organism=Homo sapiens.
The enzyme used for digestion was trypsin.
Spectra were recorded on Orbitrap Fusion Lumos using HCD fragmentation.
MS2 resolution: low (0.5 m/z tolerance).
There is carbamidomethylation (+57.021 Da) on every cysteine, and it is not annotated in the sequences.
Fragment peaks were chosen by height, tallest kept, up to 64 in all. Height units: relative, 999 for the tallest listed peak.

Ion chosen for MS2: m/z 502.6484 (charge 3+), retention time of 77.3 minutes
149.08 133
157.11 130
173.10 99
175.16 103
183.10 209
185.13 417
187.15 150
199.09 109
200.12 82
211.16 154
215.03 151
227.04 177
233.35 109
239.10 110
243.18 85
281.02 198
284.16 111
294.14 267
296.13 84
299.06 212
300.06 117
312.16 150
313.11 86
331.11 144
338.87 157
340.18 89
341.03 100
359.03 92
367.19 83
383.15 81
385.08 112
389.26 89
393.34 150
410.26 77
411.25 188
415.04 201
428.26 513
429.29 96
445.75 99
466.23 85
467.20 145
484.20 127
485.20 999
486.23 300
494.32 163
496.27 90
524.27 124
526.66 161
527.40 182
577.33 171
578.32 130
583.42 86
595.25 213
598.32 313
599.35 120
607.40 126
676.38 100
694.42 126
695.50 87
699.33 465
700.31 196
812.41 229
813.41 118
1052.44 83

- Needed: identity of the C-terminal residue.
  The residue is lysine (K).

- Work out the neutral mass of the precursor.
  Using (m/z − 1.00728) × 3, the mass is 1504.923 Da.

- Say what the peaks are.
  331.11: y3 +PSK | 428.26: y4 +P | 485.20: y5 +G | 243.18: y5++ | 598.32: y6 +L | 699.33: y7 +T | 812.41: y8 +I | 185.13: b2 +IA | 284.16: b3 +V | 494.32: b5 +PI | 595.25: b6 +T | 694.42: b7 +V | 410.26: y4-H2O | 467.20: y5-H2O | 577.33: b6-H2O | 676.38: b7-H2O | 338.87: b7-H2O++ | 445.75: b9-H2O++ | 157.11: a2 | 429.29: y4 isotope | 486.23: y5 isotope | 599.35: y6 isotope | 700.31: y7 isotope | 813.41: y8 isotope

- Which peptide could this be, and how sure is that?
  * IAVPITVITLGPPSK (99%)